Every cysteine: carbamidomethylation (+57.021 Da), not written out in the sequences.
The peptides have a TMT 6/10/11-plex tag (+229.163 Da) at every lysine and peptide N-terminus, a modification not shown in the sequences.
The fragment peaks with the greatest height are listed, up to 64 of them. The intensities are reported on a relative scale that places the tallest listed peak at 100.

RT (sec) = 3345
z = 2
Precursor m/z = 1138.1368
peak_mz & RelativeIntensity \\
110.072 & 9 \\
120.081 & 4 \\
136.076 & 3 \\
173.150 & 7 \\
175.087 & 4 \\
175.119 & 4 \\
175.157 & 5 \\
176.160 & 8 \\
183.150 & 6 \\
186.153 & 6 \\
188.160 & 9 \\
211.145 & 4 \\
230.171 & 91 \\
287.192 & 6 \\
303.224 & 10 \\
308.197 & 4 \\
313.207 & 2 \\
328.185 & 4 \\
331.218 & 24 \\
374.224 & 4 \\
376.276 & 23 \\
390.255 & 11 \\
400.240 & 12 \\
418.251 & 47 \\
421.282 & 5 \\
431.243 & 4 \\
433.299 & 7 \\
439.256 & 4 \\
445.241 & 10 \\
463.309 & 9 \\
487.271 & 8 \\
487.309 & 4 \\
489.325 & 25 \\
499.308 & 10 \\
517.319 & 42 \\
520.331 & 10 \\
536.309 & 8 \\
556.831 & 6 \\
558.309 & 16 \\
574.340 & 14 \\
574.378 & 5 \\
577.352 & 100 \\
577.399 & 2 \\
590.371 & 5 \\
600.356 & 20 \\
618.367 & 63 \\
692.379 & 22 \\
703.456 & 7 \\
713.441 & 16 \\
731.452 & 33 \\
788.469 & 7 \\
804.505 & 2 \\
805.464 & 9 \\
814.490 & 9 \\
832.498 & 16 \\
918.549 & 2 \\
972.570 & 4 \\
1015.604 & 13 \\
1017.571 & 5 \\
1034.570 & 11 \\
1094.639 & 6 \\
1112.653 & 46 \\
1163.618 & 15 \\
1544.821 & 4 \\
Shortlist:
#1 TSVTLTW[Oxidation]EPPLLDGGSK	90%
Formula: C97[13C]8H169N21[15N]2O32 | Precursor mass error: +3.4 ppm | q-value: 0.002 | From protein: Titin (Ttn, A2ASS6) | Measured neutral mass: 2274.259 Da
Fragment assignments:
183.15  internal PL-CO
211.15  internal PL
230.17  tag ion
303.22  a(1)
308.20  internal PPL
331.22  b(1)
376.28  y(1)
390.26  a(2)
400.24  b(2)-H2O
418.25  b(2)
421.28  internal PPLL
439.26  internal PLLD
463.31  y(2)
489.33  a(3)
499.31  b(3)-H2O
517.32  b(3)
520.33  y(3)
536.31  internal PPLLD
556.83  y(9)^2
577.35  y(4)
590.37  a(4)
600.36  b(4)-H2O
618.37  b(4)
692.38  y(5)
703.46  a(5)
713.44  b(5)-H2O
731.45  b(5)
804.51  a(6)
805.46  y(6)
814.49  b(6)-H2O
832.50  b(6)
918.55  y(7)
1015.60  y(8)
1034.57  b(7)
1094.64  y(9)-H2O
1112.65  y(9)
1163.62  b(8)
1544.82  y(12)

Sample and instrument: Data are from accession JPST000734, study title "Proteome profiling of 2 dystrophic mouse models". Organism(s): Mus musculus. Sample details: strain: C57BL/6 background; material: tibialis anterior muscle; health: mixed: healthy and Duchenne muscular dystrophy models; time: 80 weeks of age; multiplexed genotypes: wild type, mdx, mdx52 (3 mice each); fraction: IEF fraction 45. The proteins underwent trypsin digestion. The instrument was Q Exactive, and the fragmentation method was HCD.